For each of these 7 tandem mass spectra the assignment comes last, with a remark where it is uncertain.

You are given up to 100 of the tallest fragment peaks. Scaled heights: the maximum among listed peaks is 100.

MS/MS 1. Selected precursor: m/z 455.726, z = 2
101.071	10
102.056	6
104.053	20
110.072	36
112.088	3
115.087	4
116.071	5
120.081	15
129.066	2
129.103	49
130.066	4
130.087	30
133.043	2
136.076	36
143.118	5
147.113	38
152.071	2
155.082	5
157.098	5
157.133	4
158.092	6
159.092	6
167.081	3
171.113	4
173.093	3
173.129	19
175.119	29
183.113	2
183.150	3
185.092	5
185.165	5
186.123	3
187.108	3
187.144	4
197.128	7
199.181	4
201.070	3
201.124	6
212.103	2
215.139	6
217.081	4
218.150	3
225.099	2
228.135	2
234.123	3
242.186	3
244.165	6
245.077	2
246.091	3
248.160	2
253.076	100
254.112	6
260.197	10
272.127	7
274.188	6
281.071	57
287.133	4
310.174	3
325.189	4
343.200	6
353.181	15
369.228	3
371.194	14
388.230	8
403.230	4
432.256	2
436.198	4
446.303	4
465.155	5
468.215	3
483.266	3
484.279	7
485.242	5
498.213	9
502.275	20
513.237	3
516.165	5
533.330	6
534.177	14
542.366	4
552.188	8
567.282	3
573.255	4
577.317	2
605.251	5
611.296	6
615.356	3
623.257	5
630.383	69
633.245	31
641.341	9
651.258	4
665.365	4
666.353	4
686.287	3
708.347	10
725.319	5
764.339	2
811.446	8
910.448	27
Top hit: C(+39.99)HPSSVLK, favoured, 75%
Observed mass: 909.437 Da
Identified fragments: 110.072 [Imm-H], 129.103 [y1-H2O], 130.087 [y1-NH3], 147.113 [y1], 157.098 [PS-CO internal], 167.081 [PS-H2O internal], 185.092 [PS internal], 187.108 [SV internal], 215.139 [y4-NH3 2+], 242.186 [y2-H2O], 253.076 [a2], 254.112 [PSS-H2O internal], 260.197 [y2], 272.127 [PSS internal], 281.071 [b2], 371.194 [PSSV internal], 465.155 [b4], 484.279 [PSSVL internal], 533.330 [y5], 534.177 [b5-H2O], 552.188 [b5], 623.257 [a6], 630.383 [y6], 633.245 [b6-H2O], 651.258 [b6], 764.339 [b7], 910.448 [p]

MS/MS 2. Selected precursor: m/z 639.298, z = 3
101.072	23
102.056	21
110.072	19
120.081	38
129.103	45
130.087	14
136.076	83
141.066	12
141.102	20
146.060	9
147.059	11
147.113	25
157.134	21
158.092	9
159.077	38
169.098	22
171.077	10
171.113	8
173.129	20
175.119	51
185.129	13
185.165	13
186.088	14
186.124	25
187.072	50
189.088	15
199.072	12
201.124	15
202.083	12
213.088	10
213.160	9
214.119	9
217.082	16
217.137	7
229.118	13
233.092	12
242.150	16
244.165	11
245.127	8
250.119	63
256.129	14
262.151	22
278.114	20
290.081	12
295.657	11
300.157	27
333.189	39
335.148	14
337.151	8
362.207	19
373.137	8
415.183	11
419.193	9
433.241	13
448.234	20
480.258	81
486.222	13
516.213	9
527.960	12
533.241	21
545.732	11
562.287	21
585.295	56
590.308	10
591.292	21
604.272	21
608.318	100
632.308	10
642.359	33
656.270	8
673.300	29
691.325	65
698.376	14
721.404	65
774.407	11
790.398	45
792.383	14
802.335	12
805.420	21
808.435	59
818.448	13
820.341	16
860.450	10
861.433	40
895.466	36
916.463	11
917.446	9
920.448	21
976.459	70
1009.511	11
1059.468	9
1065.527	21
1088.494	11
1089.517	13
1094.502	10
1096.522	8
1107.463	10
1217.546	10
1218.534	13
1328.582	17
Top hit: PASYNASESNSSLQFASR, secure, 99%
Explained intensity: 40% | Bonds covered: 15 of 17 | Observed mass: 1914.872 Da | Order not shown by the fragments: P1-A2, S7-E8
Identified fragments: 101.072 [Imm-Q], 102.056 [Imm-E], 120.081 [Imm-F], 136.076 [Imm-Y], 141.102 [a2], 158.092 [y1-NH3], 169.098 [b2], 175.119 [y1], 245.127 [y2-NH3], 256.129 [b3], 262.151 [y2], 295.657 [y5-H2O 2+], 333.189 [y3], 419.193 [b4], 448.234 [y8 2+], 480.258 [y4], 516.213 [b5-NH3], 533.241 [b5], 590.308 [y5-H2O], 591.292 [y5-NH3], 604.272 [b6], 608.318 [y5], 673.300 [b7-H2O], 721.404 [y6], 802.335 [b8-H2O], 808.435 [y7], 820.341 [b8], 895.466 [y8], 1009.511 [y9]

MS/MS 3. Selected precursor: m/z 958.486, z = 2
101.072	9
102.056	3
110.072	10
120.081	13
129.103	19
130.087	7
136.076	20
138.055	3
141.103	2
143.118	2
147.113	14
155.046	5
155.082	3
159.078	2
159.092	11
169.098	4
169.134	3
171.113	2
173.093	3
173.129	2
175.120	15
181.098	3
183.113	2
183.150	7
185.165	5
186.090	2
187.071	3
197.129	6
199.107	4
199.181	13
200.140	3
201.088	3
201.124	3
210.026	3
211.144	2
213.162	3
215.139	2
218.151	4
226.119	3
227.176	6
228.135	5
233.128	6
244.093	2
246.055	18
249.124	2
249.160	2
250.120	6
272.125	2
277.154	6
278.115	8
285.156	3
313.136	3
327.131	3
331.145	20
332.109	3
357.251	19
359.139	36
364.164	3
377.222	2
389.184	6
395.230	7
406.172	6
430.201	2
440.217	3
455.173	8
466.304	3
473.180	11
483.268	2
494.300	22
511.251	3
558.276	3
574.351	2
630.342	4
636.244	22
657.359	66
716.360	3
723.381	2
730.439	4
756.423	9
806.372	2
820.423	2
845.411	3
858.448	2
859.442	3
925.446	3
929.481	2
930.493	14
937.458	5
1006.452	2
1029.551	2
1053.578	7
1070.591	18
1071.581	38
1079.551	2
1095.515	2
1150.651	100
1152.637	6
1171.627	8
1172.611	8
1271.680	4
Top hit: LLSDEWTPEN(+0.98)GVLTAAAK, favoured, 70%
Observed mass: 1914.957 Da
Identified fragments: 102.056 [Imm-E], 129.103 [y1-H2O], 130.087 [y1-NH3], 147.113 [y1], 159.092 [Imm-W], 199.181 [a2], 200.140 [y2-H2O], 201.124 [y2-NH3], 218.151 [y2], 227.176 [b2], 558.276 [b5], 574.351 [y6], 730.439 [y8], 845.411 [b7], 1053.578 [y11-H2O], 1071.581 [y11], 1172.611 [y12]

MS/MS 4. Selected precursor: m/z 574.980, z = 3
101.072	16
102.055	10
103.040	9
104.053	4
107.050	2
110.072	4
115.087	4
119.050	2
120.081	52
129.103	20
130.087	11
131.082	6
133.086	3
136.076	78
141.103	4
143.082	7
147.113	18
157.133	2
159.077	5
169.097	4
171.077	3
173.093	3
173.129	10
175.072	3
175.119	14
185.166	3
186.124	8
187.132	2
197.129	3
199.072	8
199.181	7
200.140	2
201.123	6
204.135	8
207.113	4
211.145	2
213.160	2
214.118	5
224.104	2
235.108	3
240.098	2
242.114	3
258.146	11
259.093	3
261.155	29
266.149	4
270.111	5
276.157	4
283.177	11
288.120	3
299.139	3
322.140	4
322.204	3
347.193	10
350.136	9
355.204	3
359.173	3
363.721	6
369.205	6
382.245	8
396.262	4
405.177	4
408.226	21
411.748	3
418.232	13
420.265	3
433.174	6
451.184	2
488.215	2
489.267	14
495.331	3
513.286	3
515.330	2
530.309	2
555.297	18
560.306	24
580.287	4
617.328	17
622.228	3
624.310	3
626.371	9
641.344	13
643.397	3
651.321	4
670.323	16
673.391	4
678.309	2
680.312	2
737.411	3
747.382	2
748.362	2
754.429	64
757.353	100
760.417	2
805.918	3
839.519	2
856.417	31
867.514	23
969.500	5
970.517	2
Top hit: IPK(+57.02)VMQLVSDFFGGK, favoured, 80% or (+57.02)-IPKVMQLVSDFFGGK, outside chance, 10%
The peaks do not settle the modification site.
Observed mass: 1721.918 Da
Identified fragments for the first candidate: 101.072 [Imm-Q], 104.053 [Imm-M], 120.081 [Imm-F], 129.103 [y1-H2O], 130.087 [y1-NH3], 131.082 [y3 2+], 147.113 [y1], 185.166 [LV-CO internal], 186.124 [y2-H2O], 204.135 [y2], 211.145 [b2], 213.160 [LV internal], 261.155 [y3], 283.177 [PK(+57.02) internal], 350.136 [SDF internal], 359.173 [VMQ internal], 369.205 [b6-NH3 2+], 382.245 [PK(+57.02)V internal], 396.262 [b3], 408.226 [y4], 495.331 [b4], 513.286 [PK(+57.02)VM internal], 555.297 [y5], 626.371 [b5], 641.344 [PK(+57.02)VMQ internal], 670.323 [y6], 737.411 [b6-NH3], 754.429 [b6], 757.353 [y7], 839.519 [a7], 856.417 [y8], 867.514 [b7], 969.500 [y9]

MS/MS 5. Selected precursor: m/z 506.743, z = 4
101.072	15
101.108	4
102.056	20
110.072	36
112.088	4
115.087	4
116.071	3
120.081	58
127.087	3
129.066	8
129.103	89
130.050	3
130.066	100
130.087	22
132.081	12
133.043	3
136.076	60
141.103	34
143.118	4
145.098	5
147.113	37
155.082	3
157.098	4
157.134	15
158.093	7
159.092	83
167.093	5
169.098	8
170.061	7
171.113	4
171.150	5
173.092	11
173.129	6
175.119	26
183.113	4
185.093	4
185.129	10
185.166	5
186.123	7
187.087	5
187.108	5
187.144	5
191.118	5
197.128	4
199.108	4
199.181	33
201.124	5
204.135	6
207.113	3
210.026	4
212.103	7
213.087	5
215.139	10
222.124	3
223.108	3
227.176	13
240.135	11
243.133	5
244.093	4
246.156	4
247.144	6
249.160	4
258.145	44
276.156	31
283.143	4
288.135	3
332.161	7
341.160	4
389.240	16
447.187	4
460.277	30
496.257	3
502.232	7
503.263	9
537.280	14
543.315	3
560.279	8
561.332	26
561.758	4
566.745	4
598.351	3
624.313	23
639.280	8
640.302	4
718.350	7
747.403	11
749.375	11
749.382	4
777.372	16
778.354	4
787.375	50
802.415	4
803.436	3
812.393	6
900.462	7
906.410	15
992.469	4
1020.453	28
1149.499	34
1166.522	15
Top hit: (+57.02)-KYFSGHENEQWTAIEK, uncertain, 50% or K(+57.02)YFSGHENEQWTAIEK, uncertain, 40%
The peaks do not settle the modification site.
Observed mass: 2022.943 Da
Identified fragments for the first candidate: 101.072 [Imm-Q], 101.108 [Imm-K], 102.056 [Imm-E], 110.072 [Imm-H], 120.081 [Imm-F], 129.103 [y1-H2O], 130.066 [y2-NH3 2+], 130.087 [y1-NH3], 136.076 [Imm-Y], 145.098 [TA-CO internal], 147.113 [y1], 155.082 [TA-H2O internal], 157.134 [AI-CO internal], 159.092 [Imm-W], 173.092 [TA internal], 185.129 [AI internal], 186.123 [b1], 215.139 [IE-CO internal], 243.133 [IE internal], 244.093 [EN internal], 258.145 [y2-H2O], 276.156 [y2], 283.143 [b4-H2O 2+], 288.135 [WT internal], 332.161 [b2-NH3], 389.240 [y3], 460.277 [y4], 496.257 [b3], 543.315 [y5-H2O], 566.745 [b9-NH3 2+], 639.280 [b10 2+], 640.302 [b5], 747.403 [y6], 749.375 [a6], 777.372 [b6], 906.410 [b7], 1020.453 [b8], 1149.499 [b9]

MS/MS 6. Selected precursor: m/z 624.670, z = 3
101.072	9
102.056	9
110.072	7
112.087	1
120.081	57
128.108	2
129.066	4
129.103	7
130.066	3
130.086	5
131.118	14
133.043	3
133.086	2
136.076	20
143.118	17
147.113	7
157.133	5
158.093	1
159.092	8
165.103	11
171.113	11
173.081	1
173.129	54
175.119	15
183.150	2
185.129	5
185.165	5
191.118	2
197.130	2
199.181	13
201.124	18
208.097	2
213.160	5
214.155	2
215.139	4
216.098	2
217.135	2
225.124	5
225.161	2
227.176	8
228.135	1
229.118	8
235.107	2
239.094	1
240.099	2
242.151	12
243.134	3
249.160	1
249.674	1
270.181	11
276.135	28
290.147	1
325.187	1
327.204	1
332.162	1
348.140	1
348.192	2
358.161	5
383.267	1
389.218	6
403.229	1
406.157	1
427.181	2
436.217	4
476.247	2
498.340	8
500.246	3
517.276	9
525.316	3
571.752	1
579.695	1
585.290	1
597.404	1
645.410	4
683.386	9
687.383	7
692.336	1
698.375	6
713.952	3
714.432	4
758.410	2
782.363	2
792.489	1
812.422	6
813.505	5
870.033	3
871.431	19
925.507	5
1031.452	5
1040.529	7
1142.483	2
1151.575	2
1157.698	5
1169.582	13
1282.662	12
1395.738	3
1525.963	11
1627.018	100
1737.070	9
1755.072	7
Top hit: SIFQIIEDLESAHQLK isolated at M+1, secure, 99%
Explained intensity: 35% | Bonds covered: 11 of 15 | Observed mass: 1870.988 Da (M+1 peak) | Order not shown by the fragments: S1-I2, S11-A12, H13-L15
Identified fragments: 101.072 [Imm-Q], 102.056 [Imm-E], 110.072 [Imm-H], 120.081 [Imm-F], 129.103 [y1-H2O], 130.086 [y1-NH3], 147.113 [y1], 173.129 [a2], 201.124 [b2], 348.192 [b3], 358.161 [IED internal], 389.218 [IFQ internal], 476.247 [b4], 525.316 [y4], 585.290 [y10 2+], 683.386 [y6], 698.375 [y12 2+], 812.422 [y7], 925.507 [y8], 1040.529 [y9], 1151.575 [y10-H2O], 1169.582 [y10], 1282.662 [y11], 1395.738 [y12]

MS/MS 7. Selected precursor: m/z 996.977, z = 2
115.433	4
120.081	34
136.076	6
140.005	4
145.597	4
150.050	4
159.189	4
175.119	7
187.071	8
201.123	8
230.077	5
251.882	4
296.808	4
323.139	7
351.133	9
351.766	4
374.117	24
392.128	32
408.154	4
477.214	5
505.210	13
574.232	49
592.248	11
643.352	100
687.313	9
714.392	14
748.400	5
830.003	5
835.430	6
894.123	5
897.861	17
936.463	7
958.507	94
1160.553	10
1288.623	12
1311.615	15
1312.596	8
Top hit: C(+39.99)TFLSIQSDPFAPGSQVR, favoured, 70%
Observed mass: 1991.939 Da
Identified fragments: 120.081 [Imm-F], 175.119 [y1], 201.123 [LS internal], 374.117 [b3-H2O], 392.128 [b3], 477.214 [a4], 505.210 [b4], 574.232 [b5-H2O], 592.248 [b5], 643.352 [y6], 687.313 [b6-H2O], 714.392 [y7], 958.507 [y9], 1160.553 [y11], 1288.623 [y12]

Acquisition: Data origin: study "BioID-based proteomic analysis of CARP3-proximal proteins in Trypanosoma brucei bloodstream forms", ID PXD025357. Sample from Trypanosoma brucei. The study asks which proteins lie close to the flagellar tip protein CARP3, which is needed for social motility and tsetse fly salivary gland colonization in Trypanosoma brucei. Peptides were produced with trypsin as the protease. The measurements were made on Q Exactive. Where isotope peaks gave a fragment's charge, it was converted to its singly charged m/z.